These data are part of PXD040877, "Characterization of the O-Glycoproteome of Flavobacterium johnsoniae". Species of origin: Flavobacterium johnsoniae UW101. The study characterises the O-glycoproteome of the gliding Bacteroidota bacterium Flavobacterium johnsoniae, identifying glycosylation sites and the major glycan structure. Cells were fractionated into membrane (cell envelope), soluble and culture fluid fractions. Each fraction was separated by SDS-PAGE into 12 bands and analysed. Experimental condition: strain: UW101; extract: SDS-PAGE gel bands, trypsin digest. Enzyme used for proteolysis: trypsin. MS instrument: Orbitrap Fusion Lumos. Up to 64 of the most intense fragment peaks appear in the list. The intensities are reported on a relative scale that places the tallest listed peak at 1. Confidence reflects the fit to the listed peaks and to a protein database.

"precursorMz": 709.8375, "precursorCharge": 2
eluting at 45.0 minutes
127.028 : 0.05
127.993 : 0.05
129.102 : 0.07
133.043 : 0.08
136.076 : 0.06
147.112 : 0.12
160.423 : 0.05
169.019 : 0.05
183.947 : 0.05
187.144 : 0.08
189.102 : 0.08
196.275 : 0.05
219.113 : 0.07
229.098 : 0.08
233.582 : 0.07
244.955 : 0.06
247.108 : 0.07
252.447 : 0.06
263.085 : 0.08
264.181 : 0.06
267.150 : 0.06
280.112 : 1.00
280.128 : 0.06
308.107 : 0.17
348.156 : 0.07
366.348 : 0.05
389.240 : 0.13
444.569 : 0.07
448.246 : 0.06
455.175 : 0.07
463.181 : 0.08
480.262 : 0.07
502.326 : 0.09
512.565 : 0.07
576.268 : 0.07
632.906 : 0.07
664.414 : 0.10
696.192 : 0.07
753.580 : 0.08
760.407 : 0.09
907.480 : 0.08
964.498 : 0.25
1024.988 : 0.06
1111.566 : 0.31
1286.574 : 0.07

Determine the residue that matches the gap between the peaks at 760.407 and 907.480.
For a gap of 147.073, the match is phenylalanine (F), with residue mass 147.068.

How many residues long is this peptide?
The peptide has 11 residues.

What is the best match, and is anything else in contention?
1) C[+57.0215]FFGFEEILEK (prob. 0.99)

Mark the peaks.
147.112 y1, 389.240 y3, 502.326 y4, 760.407 y6, 907.480 y7, 964.498 y8, 1111.566 y9, 308.107 b2, 455.175 b3, 129.102 y1-H2O, 133.043 a1, 280.112 a2, 463.181 int. GFEE

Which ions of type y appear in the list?
y1, y3, y4, y6, y7, y8 and y9.

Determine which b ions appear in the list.
b2 and b3.